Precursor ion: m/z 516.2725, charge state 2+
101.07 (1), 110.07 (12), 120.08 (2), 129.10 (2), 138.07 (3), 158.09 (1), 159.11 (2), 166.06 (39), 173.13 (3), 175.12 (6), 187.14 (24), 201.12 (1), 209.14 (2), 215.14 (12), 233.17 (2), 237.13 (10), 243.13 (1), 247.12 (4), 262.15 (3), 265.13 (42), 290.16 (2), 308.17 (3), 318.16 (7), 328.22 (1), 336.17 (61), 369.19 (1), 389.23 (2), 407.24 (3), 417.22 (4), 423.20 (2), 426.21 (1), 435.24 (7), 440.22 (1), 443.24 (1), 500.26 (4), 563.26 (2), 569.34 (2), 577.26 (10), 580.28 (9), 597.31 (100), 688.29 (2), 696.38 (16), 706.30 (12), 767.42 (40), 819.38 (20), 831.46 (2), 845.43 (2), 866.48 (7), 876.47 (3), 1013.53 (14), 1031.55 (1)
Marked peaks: 175.12 -> y1 | 443.24 -> y4 | 500.26 -> y5 | 597.31 -> y6 | 696.38 -> y7 | 767.42 -> y8 | 866.48 -> y9 | 166.06 -> b1 | 265.13 -> b2 | 336.17 -> b3 | 435.24 -> b4 | 158.09 -> y1-NH3 | 369.19 -> y3-NH3 | 426.21 -> y4-NH3 | 580.28 -> y6-NH3 | 247.12 -> b2-H2O | 318.16 -> b3-H2O | 417.22 -> b4-H2O | 138.07 -> a1 | 237.13 -> a2 | 308.17 -> a3 | 407.24 -> a4 | 110.07 -> H immonium
Peptide matches:
#1 [Formyl]-HVAVPGGPNR, 0.90
PTMs: formylation on the N-terminus; Calculated mass: 1030.5308 Da; Share of listed intensity explained: 74%; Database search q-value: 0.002; From protein: Acetyl-CoA carboxylase, putative (Tb08.10K10.720, Q57YR7); Position in protein: 87-96; Taxon: Trypanosoma brucei; Residues whose order the peaks leave open: G7-N9

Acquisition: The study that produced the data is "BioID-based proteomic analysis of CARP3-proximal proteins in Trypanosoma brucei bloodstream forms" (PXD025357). The specimen is from Trypanosoma brucei. Sample conditions: material: cells; time: bloodstream form. Proteins were digested with trypsin. Spectra from Q Exactive. Charge deconvolution was applied to those fragments whose charge was readable.